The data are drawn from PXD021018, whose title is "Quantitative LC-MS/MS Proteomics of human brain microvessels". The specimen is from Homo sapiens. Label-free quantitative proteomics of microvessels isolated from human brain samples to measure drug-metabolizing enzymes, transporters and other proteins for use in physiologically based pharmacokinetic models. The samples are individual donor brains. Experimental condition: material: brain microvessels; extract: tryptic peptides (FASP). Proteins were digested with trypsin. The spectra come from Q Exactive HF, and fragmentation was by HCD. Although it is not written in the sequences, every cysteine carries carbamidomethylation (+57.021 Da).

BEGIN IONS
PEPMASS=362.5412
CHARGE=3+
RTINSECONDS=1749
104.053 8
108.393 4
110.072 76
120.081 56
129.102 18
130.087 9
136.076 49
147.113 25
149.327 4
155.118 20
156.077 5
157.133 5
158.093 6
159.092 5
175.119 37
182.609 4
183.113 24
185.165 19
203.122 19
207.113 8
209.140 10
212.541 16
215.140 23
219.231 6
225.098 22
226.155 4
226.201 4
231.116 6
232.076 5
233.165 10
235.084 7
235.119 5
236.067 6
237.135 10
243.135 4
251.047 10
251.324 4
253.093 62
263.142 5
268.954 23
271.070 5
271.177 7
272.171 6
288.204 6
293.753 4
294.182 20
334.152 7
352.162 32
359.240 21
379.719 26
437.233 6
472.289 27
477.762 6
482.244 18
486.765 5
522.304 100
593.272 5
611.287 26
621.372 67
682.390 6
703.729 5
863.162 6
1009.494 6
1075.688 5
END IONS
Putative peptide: LVDHVYAIR [firm]
Modifications: none
Calculated monoisotopic mass: 1084.6029 Da
Precursor error: -1.1 ppm
Intensity explained: 53%
Backbone bonds with an ion: 8 of 8
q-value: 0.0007
Specificity: one end was not made by the enzyme
Residues the ladder does not order: none
Annotated peaks:
110.072,immonium H
136.076,immonium Y
158.093,y1-NH3+
175.119,y1+
185.165,a2+
209.140,int HV-CO
225.098,int DH-CO
237.135,int HV
253.093,int DH
271.177,y2-NH3+
288.204,y2+
352.162,int VDH
359.240,y3+
379.719,y6++
437.233,y7++
477.762,y8-H2O++
486.765,y8++
522.304,y4+
621.372,y5+